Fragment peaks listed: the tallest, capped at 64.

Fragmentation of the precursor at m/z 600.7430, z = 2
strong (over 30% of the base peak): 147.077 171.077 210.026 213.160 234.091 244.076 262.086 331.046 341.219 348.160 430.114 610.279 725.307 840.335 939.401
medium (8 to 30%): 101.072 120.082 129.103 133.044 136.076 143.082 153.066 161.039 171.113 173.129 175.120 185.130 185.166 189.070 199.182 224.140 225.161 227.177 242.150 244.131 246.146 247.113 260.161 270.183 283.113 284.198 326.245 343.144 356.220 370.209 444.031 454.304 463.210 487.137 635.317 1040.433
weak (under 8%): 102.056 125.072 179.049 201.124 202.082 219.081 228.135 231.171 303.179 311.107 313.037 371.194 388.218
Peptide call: C(cam)TVDDFC(cam)QR
Certainty: 99%
Modifications: carbamidomethylation on C1 and carbamidomethylation on C7; Formula: C47H73N15O18S2; Calculated monoisotopic mass: 1199.4699 Da; Neutral mass: 1199.471 Da
Ions assigned: 840.335 -> y6; 939.401 -> y7; 234.091 -> a2; 725.307 -> y5; 610.279 -> y4; 244.076 -> b2-H2O; 262.086 -> b2; 133.044 -> a1; 101.072 -> imm(Q); 343.144 -> b3-H2O; 175.120 -> y1; 463.210 -> y3; 120.082 -> imm(F); 303.179 -> y2

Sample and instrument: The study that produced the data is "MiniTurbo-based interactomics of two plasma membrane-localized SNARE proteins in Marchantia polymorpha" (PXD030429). Sample organism: Marchantia polymorpha. Enzyme used for proteolysis: trypsin. Acquisition: HCD on Q Exactive.